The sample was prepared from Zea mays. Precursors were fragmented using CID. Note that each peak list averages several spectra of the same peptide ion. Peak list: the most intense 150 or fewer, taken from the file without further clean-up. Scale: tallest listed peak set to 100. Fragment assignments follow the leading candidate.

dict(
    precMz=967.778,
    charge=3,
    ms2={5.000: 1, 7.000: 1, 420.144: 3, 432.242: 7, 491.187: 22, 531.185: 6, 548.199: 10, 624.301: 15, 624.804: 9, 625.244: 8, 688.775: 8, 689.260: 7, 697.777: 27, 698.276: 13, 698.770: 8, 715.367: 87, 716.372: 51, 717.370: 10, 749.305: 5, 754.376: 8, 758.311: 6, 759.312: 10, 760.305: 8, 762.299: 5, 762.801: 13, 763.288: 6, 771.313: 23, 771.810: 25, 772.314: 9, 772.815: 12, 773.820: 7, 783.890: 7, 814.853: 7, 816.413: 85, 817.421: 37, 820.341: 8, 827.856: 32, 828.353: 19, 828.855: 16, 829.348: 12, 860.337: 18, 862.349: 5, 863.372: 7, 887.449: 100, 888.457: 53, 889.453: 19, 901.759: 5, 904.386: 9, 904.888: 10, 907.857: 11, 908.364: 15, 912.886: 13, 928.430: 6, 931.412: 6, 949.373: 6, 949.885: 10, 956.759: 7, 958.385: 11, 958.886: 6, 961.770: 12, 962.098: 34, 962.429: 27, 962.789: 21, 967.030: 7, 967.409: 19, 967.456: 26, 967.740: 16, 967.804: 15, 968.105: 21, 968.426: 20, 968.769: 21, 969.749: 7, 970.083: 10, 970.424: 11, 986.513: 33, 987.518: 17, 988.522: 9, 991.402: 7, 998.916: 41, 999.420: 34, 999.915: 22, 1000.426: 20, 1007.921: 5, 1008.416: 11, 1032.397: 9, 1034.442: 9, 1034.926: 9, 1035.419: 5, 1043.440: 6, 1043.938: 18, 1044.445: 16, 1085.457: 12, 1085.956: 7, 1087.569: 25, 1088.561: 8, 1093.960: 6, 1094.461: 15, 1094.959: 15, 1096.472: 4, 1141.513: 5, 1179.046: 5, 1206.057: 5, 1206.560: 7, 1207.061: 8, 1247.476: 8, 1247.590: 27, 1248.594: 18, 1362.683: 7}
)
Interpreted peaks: 432.24 y4, 715.37 y6, 816.41 y7, 887.45 y8, 986.51 y9, 1087.57 y10, 1247.59 y11, 624.30 y11^2, 754.38 y13^2, 1206.06 y22^2, 420.14 b4, 491.19 b5, 548.20 b6, 759.31 b8, 860.34 b9, 1032.40 b11, 1247.48 b13, 531.19 b6-NH3, 961.77 precursor-H2O^3, 962.10 precursor-NH3^3, 624.80 y11^2 13C, 716.37 y6 13C, 717.37 y6 13C2, 760.31 b8 13C, 817.42 y7 13C, 888.46 y8 13C, 889.45 y8 13C2, 962.43 precursor-NH3^3 13C, 987.52 y9 13C, 988.52 y9 13C2, 1088.56 y10 13C, 1206.56 y22^2 13C, 1207.06 y22^2 13C2, 1248.59 y11 13C
Rank 1: SM[Oxidation]ANAGPNTN[Deamidated]GSQFFIC[Carbamidomethyl]TVATPWLDGK, 95%
Molecular formula: C126H189N33O42S2
Calculated monoisotopic mass: 2900.3109 Da
Matched intensity: 48%
Backbone bonds with an ion: 15 of 26
Source protein: Peptidyl-prolyl cis-trans isomerase (CYP, P21569)
Residues: 106-132
Species: Zea mays